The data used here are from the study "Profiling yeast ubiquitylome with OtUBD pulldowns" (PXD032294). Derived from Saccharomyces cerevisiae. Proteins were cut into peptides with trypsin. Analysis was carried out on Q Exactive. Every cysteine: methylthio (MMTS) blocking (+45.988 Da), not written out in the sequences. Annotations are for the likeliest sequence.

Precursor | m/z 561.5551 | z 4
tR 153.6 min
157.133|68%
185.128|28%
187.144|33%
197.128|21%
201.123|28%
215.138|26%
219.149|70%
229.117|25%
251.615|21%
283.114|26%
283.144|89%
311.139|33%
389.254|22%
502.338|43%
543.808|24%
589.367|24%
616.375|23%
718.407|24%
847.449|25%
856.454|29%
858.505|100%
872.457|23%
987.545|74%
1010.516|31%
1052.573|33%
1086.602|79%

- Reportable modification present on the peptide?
  No reportable modification.

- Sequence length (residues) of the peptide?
  18 residues in total.

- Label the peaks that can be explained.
  y5 = 616.375; y7 = 858.505; y8 = 987.545; y9 = 1086.602; y9 2+ = 543.808; b3 = 389.254; b4 = 502.338; b5 = 589.367; b6 = 718.407; b7 = 847.449; b8 = 1010.516; int. LS = 201.123; int. VE = 229.117; int. YF-CO = 283.144; int. YF = 311.139

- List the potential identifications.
  KFILSEEYFVELENNLKK
Probability correct: 0.99
Lower-ranked matches: n/a

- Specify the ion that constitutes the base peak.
  m/z 858.505 is identified as y7, representing the last 7 residues (LENNLKK), charge 1+.

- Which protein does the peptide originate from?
  Glucose-signaling factor 2 (GSF2, Q04697), residues 320 to 337.

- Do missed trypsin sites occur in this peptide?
  Total missed: 2 (after K1 and K17).

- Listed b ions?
  b3, b4, b5, b6, b7 and b8.